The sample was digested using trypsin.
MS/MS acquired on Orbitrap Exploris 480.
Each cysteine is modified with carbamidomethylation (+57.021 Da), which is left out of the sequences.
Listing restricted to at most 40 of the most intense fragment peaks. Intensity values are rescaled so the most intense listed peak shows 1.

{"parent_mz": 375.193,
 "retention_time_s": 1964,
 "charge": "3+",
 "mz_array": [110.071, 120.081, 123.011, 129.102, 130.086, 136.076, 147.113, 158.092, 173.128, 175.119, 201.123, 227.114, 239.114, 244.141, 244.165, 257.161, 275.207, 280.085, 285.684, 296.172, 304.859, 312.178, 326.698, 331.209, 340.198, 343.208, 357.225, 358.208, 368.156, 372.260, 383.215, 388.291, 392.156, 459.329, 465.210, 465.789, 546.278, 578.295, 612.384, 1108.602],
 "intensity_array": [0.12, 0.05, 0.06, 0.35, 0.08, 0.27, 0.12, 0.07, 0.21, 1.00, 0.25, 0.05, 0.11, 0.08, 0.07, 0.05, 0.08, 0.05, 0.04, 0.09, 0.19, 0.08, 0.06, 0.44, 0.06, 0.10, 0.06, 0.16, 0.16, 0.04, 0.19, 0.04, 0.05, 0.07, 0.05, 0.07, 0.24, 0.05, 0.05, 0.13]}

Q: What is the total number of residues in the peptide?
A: The peptide has 9 residues.

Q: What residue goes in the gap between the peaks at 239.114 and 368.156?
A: Gap of 129.042 observed, consistent with residue mass 129.043 for glutamate (E).

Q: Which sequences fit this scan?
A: THEPIYAHR [0.99]

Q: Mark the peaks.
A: y1+ +R (175.12), y2+ +H (312.18), y3+ +A (383.22), y4+ +Y (546.28), b2+ +TH (239.11), b3+ +E (368.16), b4+ +P (465.21), b5+ +I (578.30), y1-NH3+ (158.09), imm H (110.07), imm Y (136.08)

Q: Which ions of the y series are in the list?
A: y1, y2, y3 and y4.

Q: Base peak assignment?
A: m/z 175.119 is due to y1+, that is, the last residue (R), charge 1+.

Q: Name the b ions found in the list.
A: b2, b3, b4 and b5.

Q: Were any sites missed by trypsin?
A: Count: 0.